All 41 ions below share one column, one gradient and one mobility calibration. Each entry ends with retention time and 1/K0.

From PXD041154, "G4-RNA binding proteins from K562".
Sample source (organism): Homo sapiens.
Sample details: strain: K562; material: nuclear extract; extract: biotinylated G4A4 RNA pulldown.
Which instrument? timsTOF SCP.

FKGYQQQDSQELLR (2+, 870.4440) RT 18.9 min; 1/K0 = 1.095
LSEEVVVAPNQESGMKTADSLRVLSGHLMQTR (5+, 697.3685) RT 31.4 min; 1/K0 = 0.964
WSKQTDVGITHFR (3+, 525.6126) RT 17.8 min; 1/K0 = 0.832
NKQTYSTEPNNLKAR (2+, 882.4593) RT 9.9 min; 1/K0 = 1.028
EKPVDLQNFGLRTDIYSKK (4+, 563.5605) RT 24.3 min; 1/K0 = 0.818
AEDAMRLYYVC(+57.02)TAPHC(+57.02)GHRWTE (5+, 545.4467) RT 22.9 min; 1/K0 = 0.841
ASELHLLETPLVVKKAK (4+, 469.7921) RT 22.4 min; 1/K0 = 0.813
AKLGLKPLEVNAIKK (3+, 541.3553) RT 17.4 min; 1/K0 = 0.852
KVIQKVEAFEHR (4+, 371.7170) RT 13.3 min; 1/K0 = 0.702
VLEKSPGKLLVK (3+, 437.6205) RT 14.3 min; 1/K0 = 0.767
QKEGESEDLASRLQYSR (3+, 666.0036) RT 18.0 min; 1/K0 = 0.926
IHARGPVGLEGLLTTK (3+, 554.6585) RT 25.1 min; 1/K0 = 0.807
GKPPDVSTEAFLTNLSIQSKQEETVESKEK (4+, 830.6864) RT 28.4 min; 1/K0 = 1.024
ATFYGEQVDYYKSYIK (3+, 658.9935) RT 29.7 min; 1/K0 = 0.925
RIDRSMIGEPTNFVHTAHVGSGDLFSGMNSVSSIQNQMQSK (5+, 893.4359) RT 31.3 min; 1/K0 = 1.131
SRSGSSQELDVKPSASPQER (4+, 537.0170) RT 11.7 min; 1/K0 = 0.828
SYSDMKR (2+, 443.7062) RT 24.8 min; 1/K0 = 0.770
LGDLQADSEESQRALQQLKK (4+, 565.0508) RT 24.2 min; 1/K0 = 0.802
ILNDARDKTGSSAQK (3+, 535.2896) RT 7.2 min; 1/K0 = 0.811
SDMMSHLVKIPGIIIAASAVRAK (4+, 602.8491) RT 38.1 min; 1/K0 = 0.892
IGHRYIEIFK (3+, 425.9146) RT 19.7 min; 1/K0 = 0.760
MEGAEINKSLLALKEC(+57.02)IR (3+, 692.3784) RT 29.3 min; 1/K0 = 0.967
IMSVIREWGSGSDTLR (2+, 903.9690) RT 28.3 min; 1/K0 = 1.120
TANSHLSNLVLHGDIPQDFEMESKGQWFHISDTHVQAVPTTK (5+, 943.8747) RT 32.2 min; 1/K0 = 1.111
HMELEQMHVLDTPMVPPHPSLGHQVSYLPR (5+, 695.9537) RT 29.3 min; 1/K0 = 0.974
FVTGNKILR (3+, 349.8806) RT 15.8 min; 1/K0 = 0.694
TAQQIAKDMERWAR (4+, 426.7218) RT 25.2 min; 1/K0 = 0.735
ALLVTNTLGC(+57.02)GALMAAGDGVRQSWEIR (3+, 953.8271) RT 39.0 min; 1/K0 = 1.193
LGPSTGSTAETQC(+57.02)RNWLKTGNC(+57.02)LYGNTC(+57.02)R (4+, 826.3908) RT 24.4 min; 1/K0 = 0.922
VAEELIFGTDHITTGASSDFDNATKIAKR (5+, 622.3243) RT 29.0 min; 1/K0 = 0.889
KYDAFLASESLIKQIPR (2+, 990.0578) RT 32.3 min; 1/K0 = 1.222
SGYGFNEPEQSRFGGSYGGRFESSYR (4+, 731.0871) RT 23.8 min; 1/K0 = 0.954
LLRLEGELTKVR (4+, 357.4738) RT 21.5 min; 1/K0 = 0.719
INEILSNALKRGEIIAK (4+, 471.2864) RT 28.5 min; 1/K0 = 0.805
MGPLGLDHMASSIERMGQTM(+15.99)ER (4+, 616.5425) RT 31.2 min; 1/K0 = 0.893
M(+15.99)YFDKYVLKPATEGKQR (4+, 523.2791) RT 18.5 min; 1/K0 = 0.843
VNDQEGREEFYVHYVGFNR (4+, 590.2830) RT 26.0 min; 1/K0 = 0.887
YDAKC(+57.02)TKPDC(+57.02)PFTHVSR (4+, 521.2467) RT 13.6 min; 1/K0 = 0.846
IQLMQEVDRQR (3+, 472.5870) RT 20.1 min; 1/K0 = 0.765
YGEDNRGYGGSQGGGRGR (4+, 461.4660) RT 8.1 min; 1/K0 = 0.774
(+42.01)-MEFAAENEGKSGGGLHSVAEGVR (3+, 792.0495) RT 25.7 min; 1/K0 = 1.045